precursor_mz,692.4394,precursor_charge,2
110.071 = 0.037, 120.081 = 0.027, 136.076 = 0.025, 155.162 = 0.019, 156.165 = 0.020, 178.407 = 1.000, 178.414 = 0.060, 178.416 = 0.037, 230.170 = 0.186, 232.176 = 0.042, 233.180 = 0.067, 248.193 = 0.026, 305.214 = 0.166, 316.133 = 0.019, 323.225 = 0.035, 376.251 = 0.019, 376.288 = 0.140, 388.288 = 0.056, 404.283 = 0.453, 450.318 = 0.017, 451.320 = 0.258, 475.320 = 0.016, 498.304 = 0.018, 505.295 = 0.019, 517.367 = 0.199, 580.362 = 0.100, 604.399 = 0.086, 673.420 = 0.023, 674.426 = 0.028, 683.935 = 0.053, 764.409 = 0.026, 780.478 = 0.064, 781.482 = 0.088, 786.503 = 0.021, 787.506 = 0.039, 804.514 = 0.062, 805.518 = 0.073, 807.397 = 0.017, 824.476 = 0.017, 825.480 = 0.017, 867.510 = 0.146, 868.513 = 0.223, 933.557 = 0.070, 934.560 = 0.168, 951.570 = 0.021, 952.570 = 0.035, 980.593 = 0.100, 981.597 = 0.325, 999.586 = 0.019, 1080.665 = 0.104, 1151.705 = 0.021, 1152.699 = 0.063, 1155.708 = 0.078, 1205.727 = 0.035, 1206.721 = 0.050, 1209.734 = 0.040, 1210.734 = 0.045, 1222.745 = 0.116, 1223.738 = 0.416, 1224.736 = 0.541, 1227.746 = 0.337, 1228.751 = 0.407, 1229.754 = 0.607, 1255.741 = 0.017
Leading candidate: [TMTpro]-VISSLEK[TMTpro] (confidence 95%)
Modifications: a TMTpro tag on the N-terminus and a TMTpro tag on K7
Elemental formula: C50[13C]14H112N10[15N]4O18
Calculated mass: 1382.8630 Da
Mass error: +0.9 ppm
Explained intensity: 25%
Bonds covered: 5 of 6
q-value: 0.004
Measured neutral mass: 1382.864 Da
Residues the ladder does not order: S4-L5
Peak identities:
y1: 451.320
y2: 580.362
y4: 780.478
y5: 867.510
y6: 980.593
b1: 404.283
b2: 517.367
b3: 604.399
b5: 804.514
b6: 933.557
b4-H2O: 673.420
b5-H2O: 786.503
a1: 376.288
tag ion: 305.214

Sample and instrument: Species sampled: Homo sapiens. Sample conditions: strain: HCT116; material: cell lysate; extract: soluble fraction after 48-58 °C heat gradient; multiplexed treatments: water control, O-acetyl-ADP-ribose, ADP-ribose, nicotinamide, NAD, AMP (1 mM each). Digest: trypsin. The instrument in this experiment was Orbitrap Fusion Lumos; ions were fragmented by HCD.